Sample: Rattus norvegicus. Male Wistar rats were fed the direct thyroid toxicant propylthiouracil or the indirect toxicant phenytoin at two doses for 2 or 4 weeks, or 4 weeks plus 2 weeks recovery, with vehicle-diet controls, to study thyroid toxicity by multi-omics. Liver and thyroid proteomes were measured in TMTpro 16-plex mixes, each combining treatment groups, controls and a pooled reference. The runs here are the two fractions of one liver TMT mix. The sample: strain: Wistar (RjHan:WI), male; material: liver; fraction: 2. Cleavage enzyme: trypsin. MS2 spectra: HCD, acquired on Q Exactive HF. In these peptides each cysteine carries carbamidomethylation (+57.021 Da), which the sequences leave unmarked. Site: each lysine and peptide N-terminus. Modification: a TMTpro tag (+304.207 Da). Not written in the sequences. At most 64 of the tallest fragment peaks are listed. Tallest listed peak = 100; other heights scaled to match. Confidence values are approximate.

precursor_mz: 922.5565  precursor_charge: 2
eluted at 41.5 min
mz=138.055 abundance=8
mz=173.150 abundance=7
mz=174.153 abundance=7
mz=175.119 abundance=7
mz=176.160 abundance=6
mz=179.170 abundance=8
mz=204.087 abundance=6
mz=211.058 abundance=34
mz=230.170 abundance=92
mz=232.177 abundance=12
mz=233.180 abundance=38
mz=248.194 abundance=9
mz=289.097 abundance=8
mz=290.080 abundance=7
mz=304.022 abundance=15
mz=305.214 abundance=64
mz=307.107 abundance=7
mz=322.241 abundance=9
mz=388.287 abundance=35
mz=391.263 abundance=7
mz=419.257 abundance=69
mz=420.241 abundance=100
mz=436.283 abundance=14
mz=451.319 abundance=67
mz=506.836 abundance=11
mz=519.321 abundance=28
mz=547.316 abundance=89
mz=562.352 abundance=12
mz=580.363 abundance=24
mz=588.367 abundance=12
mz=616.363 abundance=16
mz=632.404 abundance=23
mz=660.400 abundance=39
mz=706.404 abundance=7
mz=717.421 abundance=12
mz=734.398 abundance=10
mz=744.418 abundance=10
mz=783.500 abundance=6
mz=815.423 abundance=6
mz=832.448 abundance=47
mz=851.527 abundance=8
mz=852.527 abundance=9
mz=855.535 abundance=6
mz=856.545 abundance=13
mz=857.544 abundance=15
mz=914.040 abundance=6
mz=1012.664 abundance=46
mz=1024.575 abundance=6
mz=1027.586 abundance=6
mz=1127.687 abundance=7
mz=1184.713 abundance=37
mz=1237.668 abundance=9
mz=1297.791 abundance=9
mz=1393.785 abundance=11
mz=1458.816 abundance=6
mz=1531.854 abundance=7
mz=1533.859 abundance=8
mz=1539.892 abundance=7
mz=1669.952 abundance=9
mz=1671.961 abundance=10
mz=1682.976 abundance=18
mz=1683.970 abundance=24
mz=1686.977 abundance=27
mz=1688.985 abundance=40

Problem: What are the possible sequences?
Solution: NQIGDKEK
P(correct): 0.99

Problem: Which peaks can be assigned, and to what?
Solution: {"y1 +K": 451.319, "y2 +E": 580.363, "y3 +K": 1012.664, "y4 +D": 1127.687, "y5 +G": 1184.713, "y6 +I": 1297.791, "b1 +N": 419.257, "b2 +Q": 547.316, "b3 +I": 660.400, "b4 +G": 717.421, "b5 +D": 832.448, "b7 +KE": 1393.785, "y2-H2O": 562.352, "b5-NH3": 815.423, "a1": 391.263, "a2": 519.321, "a3": 632.404, "parent-NH3^2+": 914.040, "int GDKE": 734.398, "cleaved tag": 305.214}

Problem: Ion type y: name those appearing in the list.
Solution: y1, y2, y3, y4, y5 and y6.

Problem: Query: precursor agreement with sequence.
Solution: 0.0 ppm, based on a calculated m/z of 922.5565.